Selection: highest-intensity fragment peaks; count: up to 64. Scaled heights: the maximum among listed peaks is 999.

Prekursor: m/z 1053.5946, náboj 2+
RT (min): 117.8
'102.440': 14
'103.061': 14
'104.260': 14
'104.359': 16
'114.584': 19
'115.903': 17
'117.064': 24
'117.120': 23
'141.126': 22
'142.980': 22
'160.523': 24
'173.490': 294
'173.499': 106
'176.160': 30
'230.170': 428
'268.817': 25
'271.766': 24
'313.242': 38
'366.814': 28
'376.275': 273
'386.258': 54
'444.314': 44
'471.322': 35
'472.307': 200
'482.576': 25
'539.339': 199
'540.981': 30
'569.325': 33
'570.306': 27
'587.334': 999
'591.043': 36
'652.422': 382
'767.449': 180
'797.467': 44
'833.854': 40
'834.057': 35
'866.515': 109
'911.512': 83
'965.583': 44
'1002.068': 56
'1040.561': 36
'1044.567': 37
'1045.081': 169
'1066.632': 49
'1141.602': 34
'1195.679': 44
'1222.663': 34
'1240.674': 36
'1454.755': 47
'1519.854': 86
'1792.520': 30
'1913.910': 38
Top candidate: NK(tmt)DPLNETVVDLYK(tmt)
Confidence: 99%
Other possibilities: -
Chemical formula: C89[13C]8H158N20[15N]2O29
Calculated monoisotopic mass: 2105.1774 Da
Matched intensity: 75%
Precursor neutral mass: 2105.175 Da
Residues whose order the peaks leave open: N1-K2, P4-L5
Peak labels: 230.170 whole tag; 376.275 y1; 444.314 a2; 472.307 b2; 539.339 y2; 569.325 b3-H2O; 570.306 b3-NH3; 587.334 b3; 652.422 y3; 767.449 y4; 797.467 b5; 866.515 y5; 911.512 b6; 965.583 y6; 1040.561 b7; 1045.081 precursor-NH3++; 1066.632 y7; 1141.602 b8; 1195.679 y8; 1222.663 b9-H2O; 1240.674 b9; 1454.755 b11; 1519.854 y11

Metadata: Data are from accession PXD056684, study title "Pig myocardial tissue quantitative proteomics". Organism(s): Sus scrofa domesticus. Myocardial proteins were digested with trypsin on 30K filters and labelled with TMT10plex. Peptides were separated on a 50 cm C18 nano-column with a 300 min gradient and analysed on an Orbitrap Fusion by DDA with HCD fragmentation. Recorded for this sample: strain: Large White; material: myocardial tissue. Digestion enzyme: trypsin. Precursors were fragmented using HCD; instrument: Orbitrap Fusion.